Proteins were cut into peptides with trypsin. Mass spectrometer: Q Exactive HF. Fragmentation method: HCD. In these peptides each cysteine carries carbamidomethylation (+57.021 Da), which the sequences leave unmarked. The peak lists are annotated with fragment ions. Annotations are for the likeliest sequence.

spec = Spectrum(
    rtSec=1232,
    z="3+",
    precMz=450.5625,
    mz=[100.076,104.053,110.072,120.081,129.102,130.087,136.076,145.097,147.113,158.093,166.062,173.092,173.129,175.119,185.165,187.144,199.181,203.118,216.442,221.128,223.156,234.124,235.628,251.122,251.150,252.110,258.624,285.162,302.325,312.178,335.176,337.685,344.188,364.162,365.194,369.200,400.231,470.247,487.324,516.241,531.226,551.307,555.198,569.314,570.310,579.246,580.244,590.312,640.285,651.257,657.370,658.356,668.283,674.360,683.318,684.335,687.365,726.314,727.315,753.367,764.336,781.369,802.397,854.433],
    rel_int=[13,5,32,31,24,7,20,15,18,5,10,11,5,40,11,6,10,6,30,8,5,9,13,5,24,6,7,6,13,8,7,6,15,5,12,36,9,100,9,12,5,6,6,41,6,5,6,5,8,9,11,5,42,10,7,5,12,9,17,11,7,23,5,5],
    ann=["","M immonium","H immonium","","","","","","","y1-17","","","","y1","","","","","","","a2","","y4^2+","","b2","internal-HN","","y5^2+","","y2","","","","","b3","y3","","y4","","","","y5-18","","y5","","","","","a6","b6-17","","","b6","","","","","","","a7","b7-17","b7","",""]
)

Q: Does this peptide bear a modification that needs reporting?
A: No reportable modification.

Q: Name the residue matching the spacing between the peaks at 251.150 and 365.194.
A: For a gap of 114.044, the match is asparagine (N), with residue mass 114.043.

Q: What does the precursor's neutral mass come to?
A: A neutral mass of 1348.666 Da follows from (m/z − 1.00728) × 3.

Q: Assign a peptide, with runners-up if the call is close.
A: IHNMDGLVTGHR (prob. 99%)

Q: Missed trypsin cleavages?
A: Zero.

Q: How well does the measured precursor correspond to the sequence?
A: The expected m/z is 450.5629, making the error -1.0 ppm.

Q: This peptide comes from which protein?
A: SSU ribosomal protein S12E (QR46_1622, A0A132NWE1), residues 28 to 39.